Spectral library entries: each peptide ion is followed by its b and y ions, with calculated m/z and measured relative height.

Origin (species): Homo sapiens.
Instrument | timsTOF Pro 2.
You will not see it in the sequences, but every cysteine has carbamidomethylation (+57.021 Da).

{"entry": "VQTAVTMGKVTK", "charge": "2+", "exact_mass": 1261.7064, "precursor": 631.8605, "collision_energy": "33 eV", "mz": [228.134, 329.182, 400.219, 475.324, 499.287, 532.345, 600.335, 663.386, 764.433, 863.502, 916.492, 934.539, 1015.560, 1035.587, 1116.608], "h": [19, 19, 20, 22, 35, 18, 28, 25, 100, 24, 13, 10, 14, 38, 4], "label": ["b2", "b3", "b4", "y4", "b5", "y5", "b6", "y6", "y7", "y8", "b9", "y9", "b10", "y10", "b11"]}

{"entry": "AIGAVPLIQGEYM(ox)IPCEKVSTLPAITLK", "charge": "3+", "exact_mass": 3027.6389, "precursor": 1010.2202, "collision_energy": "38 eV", "mz": [242.150, 412.255, 622.392, 642.419, 735.476, 943.582, 1049.599, 1083.563, 1147.592, 1309.203, 1358.737, 1472.782], "h": [66, 84, 55, 76, 33, 25, 33, 83, 71, 100, 43, 33], "label": ["b3", "b5", "b7", "y6", "b8", "y9", "b11", "y19^2", "y20^2", "y23^2", "y24^2", "b14"]}

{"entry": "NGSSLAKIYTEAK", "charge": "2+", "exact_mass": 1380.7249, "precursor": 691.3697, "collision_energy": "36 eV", "mz": [259.104, 347.193, 448.240, 611.304, 658.352, 724.388, 771.436, 852.483, 923.520, 934.499, 1036.604, 1123.636, 1164.589], "h": [100, 38, 30, 38, 51, 45, 32, 52, 29, 65, 42, 8, 8], "label": ["b3", "y3", "y4", "y5", "b7", "y6", "b8", "y7", "y8", "b9", "y9", "y10", "b11"]}

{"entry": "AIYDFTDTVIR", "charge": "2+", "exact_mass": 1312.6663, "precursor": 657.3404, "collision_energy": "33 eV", "mz": [348.192, 387.271, 463.219, 488.319, 603.346, 610.287, 704.394, 711.335, 826.362, 851.462, 966.489, 1129.552, 1242.636], "h": [25, 21, 34, 24, 62, 25, 67, 10, 8, 71, 100, 71, 24], "label": ["b3", "y3", "b4", "y4", "y5", "b5", "y6", "b6", "b7", "y7", "y8", "y9", "y10"]}

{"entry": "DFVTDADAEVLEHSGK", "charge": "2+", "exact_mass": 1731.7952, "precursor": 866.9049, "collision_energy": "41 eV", "mz": [263.103, 291.166, 362.171, 428.225, 463.219, 557.268, 578.246, 649.283, 670.352, 764.310, 769.420, 835.347, 898.463, 964.389, 969.500, 1063.458, 1084.527, 1155.564, 1176.542, 1270.591, 1371.639, 1529.675], "h": [100, 51, 78, 50, 47, 43, 21, 39, 53, 72, 33, 7, 56, 32, 71, 42, 51, 38, 36, 30, 70, 22], "label": ["b2", "y3", "b3", "y4", "b4", "y5", "b5", "b6", "y6", "b7", "y7", "b8", "y8", "b9", "y9", "b10", "y10", "y11", "b11", "y12", "y13", "b14"]}

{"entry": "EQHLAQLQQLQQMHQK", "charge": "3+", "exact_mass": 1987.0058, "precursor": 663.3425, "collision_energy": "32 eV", "mz": [258.108, 275.171, 290.148, 336.168, 354.177, 395.167, 410.719, 412.230, 456.740, 474.749, 508.251, 520.769, 538.778, 543.271, 579.289, 584.798, 595.320, 641.340, 659.349, 671.329, 705.370, 707.347, 723.378, 740.888, 797.430, 799.388, 820.431, 857.428, 865.960, 912.472, 921.457, 948.490, 1040.531, 1076.548, 1168.589, 1189.632, 1317.691], "h": [17, 32, 35, 55, 38, 45, 61, 37, 53, 57, 38, 8, 34, 81, 63, 37, 58, 100, 39, 43, 75, 77, 37, 74, 30, 92, 52, 66, 45, 35, 90, 51, 69, 6, 36, 29, 8], "label": ["b2", "y2", "b5^2", "y5^2", "b6^2", "b3", "b7^2", "y3", "y7^2", "b8^2", "b4", "y8^2", "b9^2", "y4", "b5", "y9^2", "b10^2", "y10^2", "b11^2", "y5", "y11^2", "b6", "b12^2", "y12^2", "y13^2", "y6", "b7", "b14^2", "y14^2", "y7", "b15^2", "b8", "y8", "b9", "y9", "b10", "b11"]}

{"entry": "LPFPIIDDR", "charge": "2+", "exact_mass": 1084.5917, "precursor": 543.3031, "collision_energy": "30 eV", "mz": [211.144, 290.146, 358.213, 405.173, 455.265, 518.257, 568.349, 631.341, 681.433, 728.394, 796.460, 875.462, 911.487, 972.515], "h": [4, 12, 12, 3, 3, 10, 2, 13, 1, 100, 5, 36, 2, 11], "label": ["b2", "y2", "b3", "y3", "b4", "y4", "b5", "y5", "b6", "y6", "b7", "y7", "b8", "y8"]}

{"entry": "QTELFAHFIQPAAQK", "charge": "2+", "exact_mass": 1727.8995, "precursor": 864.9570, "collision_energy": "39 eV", "mz": [275.171, 346.208, 472.240, 514.298, 619.309, 642.357, 755.441, 827.405, 902.509, 974.473, 1039.568, 1110.605, 1215.616, 1370.758, 1383.706], "h": [19, 34, 22, 100, 50, 37, 26, 22, 8, 55, 40, 41, 39, 17, 24], "label": ["y2", "y3", "b4", "y5", "b5", "y6", "y7", "b7", "y8", "b8", "y9", "y10", "b10", "y12", "b12"]}

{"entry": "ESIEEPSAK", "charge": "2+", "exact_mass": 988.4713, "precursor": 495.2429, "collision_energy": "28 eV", "mz": [217.082, 218.150, 305.182, 402.235, 459.209, 531.277, 588.251, 660.320, 772.336, 773.404, 860.436], "h": [5, 22, 29, 100, 4, 35, 12, 75, 22, 61, 51], "label": ["b2", "y2", "y3", "y4", "b4", "y5", "b5", "y6", "b7", "y7", "y8"]}

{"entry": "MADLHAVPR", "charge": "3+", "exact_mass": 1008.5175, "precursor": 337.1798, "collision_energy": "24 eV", "mz": [203.085, 272.172, 290.172, 318.112, 346.714, 371.240, 404.227, 439.746, 442.277, 568.255, 579.336, 692.420, 807.447], "h": [3, 21, 50, 5, 6, 19, 15, 10, 100, 3, 58, 18, 6], "label": ["b2", "y2", "y5^2", "b3", "y6^2", "y3", "y7^2", "y8^2", "y4", "b5", "y5", "y6", "y7"]}

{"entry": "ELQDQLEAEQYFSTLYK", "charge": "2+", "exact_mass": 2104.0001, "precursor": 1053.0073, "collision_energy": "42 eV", "mz": [310.176, 371.193, 423.260, 486.219, 524.308, 611.340, 614.278, 727.362, 758.408, 856.405, 921.472, 927.442, 1049.530, 1056.484, 1178.573, 1184.543, 1249.610, 1347.606, 1378.652, 1491.737, 1494.675, 1619.795], "h": [45, 32, 31, 58, 39, 100, 58, 60, 7, 51, 36, 29, 46, 37, 21, 32, 20, 14, 7, 8, 33, 18], "label": ["y2", "b3", "y3", "b4", "y4", "y5", "b5", "b6", "y6", "b7", "y7", "b8", "y8", "b9", "y9", "b10", "y10", "b11", "y11", "y12", "b12", "y13"]}

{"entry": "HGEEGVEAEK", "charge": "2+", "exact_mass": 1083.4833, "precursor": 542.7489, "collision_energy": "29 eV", "mz": [324.130, 347.193, 453.173, 476.235, 510.194, 609.263, 632.325, 738.305, 761.368, 809.342, 890.410, 938.385, 947.432], "h": [35, 37, 28, 7, 28, 41, 12, 100, 37, 14, 36, 36, 41], "label": ["b3", "y3", "b4", "y4", "b5", "b6", "y6", "b7", "y7", "b8", "y8", "b9", "y9"]}

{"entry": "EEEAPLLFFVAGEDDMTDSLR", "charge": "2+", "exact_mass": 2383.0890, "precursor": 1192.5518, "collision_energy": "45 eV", "mz": [669.309, 782.393, 929.461, 952.404, 1076.530, 1081.447, 1138.468, 1175.598, 1209.505, 1246.635, 1303.657, 1308.574], "h": [81, 78, 92, 52, 97, 60, 35, 100, 92, 34, 29, 13], "label": ["b6", "b7", "b8", "y8", "b9", "y9", "y10", "b10", "y11", "b11", "b12", "y12"]}